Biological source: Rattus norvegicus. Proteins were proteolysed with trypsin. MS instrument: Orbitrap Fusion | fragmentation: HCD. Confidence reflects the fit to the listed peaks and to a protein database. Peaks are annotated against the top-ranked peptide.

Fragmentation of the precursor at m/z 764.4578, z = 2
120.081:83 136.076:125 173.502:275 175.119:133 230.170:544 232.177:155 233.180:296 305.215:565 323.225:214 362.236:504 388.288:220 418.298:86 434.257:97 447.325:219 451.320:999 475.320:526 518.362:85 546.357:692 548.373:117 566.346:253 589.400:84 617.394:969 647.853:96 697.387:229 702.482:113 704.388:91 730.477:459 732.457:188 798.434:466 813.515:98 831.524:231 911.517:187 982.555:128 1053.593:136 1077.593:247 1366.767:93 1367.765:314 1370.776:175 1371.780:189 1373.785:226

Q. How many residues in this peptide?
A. Residue count: 9.

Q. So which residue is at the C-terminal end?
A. Lysine, written K.

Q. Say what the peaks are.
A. [(451.32, "y1 +K(tmtpro)"), (566.35, "y2 +D"), (697.39, "y3 +M"), (798.43, "y4 +T"), (911.52, "y5 +I"), (982.56, "y6 +A"), (1053.59, "y7 +A"), (362.24, "b1 +(tmtpro)-G"), (475.32, "b2 +L"), (546.36, "b3 +A"), (617.39, "b4 +A"), (730.48, "b5 +I"), (831.52, "b6 +T"), (1077.59, "b8 +MD"), (813.52, "b6-H2O"), (447.33, "a2"), (518.36, "a3"), (589.40, "a4"), (702.48, "a5"), (305.22, "whole tag")]

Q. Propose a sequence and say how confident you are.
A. (tmtpro)-GLAAITMDK(tmtpro)
ID confidence: 99%